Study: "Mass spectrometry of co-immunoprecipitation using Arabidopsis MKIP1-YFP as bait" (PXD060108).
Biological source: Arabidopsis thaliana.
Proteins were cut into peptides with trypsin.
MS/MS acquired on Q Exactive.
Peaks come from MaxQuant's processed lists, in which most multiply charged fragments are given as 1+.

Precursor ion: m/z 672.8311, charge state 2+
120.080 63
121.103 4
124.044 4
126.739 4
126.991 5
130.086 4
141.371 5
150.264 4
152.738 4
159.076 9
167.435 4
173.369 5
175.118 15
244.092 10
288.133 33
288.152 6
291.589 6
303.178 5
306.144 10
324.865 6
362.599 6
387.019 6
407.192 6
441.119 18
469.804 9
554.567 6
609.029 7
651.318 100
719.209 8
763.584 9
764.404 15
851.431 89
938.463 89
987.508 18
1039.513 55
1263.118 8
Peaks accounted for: 120.08: immonium F | 159.08: b2+ | 175.12: y1+ | 288.13: b3-H2O+ | 288.15: internal SSL | 303.18: y2+ | 306.14: b3+ | 407.19: b4+ | 651.32: y5+ | 764.40: y6+ | 851.43: y7+ | 938.46: y8+ | 1039.51: y9+
Proposed sequence: ASFTSSLSNFQR
Probability correct: 0.99
Other possibilities: nothing close
Chemical formula: C58H89N17O20
Calculated monoisotopic mass: 1343.6470 Da
Error: +0.5 ppm
Matched intensity: 75%
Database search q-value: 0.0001
Observed mass: 1343.648 Da
Order taken from the database: A1-S2, S8-F10